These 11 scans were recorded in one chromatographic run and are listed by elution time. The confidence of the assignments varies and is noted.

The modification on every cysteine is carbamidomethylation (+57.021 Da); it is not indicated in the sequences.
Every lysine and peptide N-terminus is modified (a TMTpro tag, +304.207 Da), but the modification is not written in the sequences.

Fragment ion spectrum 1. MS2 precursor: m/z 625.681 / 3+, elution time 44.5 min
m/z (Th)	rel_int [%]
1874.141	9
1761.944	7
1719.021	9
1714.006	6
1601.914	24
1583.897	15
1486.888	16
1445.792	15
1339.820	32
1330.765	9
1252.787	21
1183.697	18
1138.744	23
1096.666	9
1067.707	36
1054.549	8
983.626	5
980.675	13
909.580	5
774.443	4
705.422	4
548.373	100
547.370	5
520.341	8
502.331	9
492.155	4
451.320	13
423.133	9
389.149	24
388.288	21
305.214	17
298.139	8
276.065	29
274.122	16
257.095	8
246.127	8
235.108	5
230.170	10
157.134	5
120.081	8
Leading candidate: not identified

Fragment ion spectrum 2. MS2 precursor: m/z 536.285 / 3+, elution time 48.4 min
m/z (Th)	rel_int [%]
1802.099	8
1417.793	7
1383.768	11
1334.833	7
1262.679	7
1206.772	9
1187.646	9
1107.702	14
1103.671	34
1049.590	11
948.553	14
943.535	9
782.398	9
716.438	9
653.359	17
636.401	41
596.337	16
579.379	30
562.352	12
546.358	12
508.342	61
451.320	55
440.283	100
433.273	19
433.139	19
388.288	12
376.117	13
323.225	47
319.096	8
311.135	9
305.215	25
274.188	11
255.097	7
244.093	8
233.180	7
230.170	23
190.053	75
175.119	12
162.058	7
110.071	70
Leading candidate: none found

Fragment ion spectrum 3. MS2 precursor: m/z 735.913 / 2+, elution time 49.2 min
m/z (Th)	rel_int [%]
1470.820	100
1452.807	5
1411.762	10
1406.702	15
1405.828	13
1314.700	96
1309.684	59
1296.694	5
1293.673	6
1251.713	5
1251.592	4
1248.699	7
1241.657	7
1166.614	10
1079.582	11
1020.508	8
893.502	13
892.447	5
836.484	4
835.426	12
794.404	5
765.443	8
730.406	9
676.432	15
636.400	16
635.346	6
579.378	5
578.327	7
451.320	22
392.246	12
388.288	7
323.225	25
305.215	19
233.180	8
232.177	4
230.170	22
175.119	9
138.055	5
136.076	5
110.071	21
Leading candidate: not identified

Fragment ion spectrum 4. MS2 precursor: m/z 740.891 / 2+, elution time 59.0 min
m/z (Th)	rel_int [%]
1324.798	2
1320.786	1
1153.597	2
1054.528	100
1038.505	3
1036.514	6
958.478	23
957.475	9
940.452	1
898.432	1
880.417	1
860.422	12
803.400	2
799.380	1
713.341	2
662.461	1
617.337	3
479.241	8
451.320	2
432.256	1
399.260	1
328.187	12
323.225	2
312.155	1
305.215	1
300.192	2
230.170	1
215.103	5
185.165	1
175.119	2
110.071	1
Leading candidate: none found

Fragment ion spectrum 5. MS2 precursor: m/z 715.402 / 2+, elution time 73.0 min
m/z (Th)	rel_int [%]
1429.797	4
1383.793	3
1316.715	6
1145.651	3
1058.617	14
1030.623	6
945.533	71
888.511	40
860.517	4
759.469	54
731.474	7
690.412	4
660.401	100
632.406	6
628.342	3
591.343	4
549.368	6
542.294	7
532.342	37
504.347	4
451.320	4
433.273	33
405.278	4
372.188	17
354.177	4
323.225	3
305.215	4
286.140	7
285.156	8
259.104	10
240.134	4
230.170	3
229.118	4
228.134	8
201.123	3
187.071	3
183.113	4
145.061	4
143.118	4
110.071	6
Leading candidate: unassigned

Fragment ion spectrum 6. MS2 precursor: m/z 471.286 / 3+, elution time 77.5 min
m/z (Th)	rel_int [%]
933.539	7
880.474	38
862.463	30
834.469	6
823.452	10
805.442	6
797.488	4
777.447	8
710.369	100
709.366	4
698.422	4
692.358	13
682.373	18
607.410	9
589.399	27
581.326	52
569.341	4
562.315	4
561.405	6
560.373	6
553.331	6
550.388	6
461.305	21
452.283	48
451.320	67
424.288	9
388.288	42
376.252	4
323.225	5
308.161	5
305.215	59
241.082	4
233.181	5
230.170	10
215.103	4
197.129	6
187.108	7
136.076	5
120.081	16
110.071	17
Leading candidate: unassigned

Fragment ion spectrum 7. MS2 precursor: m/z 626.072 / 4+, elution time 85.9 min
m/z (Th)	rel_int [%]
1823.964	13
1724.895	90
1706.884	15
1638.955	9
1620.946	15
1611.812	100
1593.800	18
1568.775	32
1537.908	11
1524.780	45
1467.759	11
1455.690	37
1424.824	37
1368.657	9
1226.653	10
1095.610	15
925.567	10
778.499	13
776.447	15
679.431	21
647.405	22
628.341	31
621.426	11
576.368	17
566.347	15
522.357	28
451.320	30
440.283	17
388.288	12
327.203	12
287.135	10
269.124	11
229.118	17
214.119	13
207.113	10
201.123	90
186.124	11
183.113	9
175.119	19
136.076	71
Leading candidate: no confident match

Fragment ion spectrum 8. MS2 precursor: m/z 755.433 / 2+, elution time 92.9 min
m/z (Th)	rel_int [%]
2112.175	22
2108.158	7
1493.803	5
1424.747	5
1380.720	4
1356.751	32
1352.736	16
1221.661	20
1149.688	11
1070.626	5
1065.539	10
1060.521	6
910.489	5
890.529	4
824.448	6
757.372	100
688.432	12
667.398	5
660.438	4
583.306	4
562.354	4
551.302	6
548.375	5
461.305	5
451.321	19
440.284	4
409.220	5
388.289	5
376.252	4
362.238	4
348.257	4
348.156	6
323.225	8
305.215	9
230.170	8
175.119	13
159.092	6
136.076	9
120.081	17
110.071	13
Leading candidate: unidentified

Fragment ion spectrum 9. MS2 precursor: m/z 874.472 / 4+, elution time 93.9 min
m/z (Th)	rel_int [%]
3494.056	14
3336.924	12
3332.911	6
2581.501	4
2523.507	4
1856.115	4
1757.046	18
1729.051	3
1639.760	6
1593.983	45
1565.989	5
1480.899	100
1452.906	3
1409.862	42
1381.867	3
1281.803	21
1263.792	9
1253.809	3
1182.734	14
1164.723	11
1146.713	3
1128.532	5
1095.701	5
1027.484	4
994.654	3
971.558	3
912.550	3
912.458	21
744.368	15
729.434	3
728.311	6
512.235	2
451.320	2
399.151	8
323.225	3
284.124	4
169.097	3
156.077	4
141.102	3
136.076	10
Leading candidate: unknown

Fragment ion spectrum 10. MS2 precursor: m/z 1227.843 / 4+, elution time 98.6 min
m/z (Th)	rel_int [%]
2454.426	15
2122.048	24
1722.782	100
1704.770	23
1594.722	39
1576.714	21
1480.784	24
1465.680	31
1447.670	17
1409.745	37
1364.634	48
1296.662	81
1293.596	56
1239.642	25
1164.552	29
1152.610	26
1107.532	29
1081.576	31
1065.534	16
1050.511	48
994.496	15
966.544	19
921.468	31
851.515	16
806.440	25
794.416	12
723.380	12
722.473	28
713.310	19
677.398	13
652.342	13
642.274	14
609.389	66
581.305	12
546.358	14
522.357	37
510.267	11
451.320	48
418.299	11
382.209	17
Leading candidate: none found

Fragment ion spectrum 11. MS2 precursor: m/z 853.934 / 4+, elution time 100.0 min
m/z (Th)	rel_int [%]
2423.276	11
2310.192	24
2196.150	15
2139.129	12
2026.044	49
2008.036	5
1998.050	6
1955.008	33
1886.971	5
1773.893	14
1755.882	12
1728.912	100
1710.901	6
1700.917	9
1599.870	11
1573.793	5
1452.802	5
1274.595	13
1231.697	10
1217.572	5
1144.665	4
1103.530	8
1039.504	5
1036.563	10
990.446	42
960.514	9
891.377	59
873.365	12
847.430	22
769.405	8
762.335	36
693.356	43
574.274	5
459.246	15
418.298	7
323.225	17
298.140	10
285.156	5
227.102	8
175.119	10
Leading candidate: unidentified

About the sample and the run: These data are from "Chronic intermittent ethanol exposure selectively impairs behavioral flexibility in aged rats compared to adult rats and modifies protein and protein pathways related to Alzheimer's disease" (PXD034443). Sample source (organism): Rattus norvegicus. Recorded for this sample: material: hippocampus; time: young adult (8 weeks old at start); tmt mix: ethanol gavage and water gavage rats; fraction: 5. Cleavage enzyme: trypsin. The measurements were made on Q Exactive HF.